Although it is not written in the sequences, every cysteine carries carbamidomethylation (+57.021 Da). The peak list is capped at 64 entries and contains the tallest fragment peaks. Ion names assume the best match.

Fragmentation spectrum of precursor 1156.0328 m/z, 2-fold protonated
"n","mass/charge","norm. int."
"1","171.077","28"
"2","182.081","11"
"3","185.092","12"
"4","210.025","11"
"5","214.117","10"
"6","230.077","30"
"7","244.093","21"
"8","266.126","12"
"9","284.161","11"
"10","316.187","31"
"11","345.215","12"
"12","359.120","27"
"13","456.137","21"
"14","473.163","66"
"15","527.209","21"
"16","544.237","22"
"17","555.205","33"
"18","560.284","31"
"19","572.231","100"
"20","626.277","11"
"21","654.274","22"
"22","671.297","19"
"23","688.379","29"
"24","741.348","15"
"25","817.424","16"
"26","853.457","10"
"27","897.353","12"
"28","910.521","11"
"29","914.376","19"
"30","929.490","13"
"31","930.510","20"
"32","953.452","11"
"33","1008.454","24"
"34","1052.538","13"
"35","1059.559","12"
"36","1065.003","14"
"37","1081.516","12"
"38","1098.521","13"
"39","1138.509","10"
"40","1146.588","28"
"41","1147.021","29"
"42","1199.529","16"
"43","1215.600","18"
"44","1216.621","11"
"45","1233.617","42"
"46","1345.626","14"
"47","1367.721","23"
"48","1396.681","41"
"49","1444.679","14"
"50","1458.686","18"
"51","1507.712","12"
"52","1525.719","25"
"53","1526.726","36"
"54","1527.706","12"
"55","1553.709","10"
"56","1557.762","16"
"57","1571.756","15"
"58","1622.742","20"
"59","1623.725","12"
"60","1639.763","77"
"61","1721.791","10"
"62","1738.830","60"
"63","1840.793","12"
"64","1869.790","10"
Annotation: y1+ at 182.08; y4+ at 560.28; y5+ at 688.38; y6+ at 817.42; y7+ at 930.51; y8+ at 1059.56; y9+ at 1146.59; y10+ at 1233.62; y11+ at 1396.68; y12+ at 1525.72; y13+ at 1639.76; y14+ at 1738.83; b2+ at 230.08; b3+ at 359.12; b4+ at 473.16; b5+ at 572.23; b6+ at 671.30; b8+ at 914.38; b17++ at 1008.45; b18++ at 1065.00; y10-H2O+ at 1215.60; y12-H2O+ at 1507.71; y13-NH3+ at 1622.74; y14-NH3+ at 1721.79; b4-NH3+ at 456.14; b5-NH3+ at 555.21; b6-NH3+ at 654.27; b8-NH3+ at 897.35; a5+ at 544.24; precursor-NH3++ at 1147.02; NV internal at 214.12; NE internal at 244.09; HQ internal at 266.13; y12+ isotope at 1526.73
Best candidate: DNENVVNEYSSELEKHQLY via the M+1 peak, probable, 90%
Mods: none
Elemental formula: C99H148N26O38
Calculated monoisotopic mass: 2309.0448 Da
Share of listed intensity explained: 69%
Bond coverage: 16 of 18
Measured neutral mass: 2310.051 Da (M+1 peak)
Residues the ladder does not order: D1-N2, H16-Q17

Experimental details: The sample originates from Homo sapiens. The sample: material: lung tissue; clinical group: lung adenocarcinoma tumor; method: nanoLC-MS/MS, Q Exactive Plus, data-dependent, label-free. How were the ions fragmented? By HCD.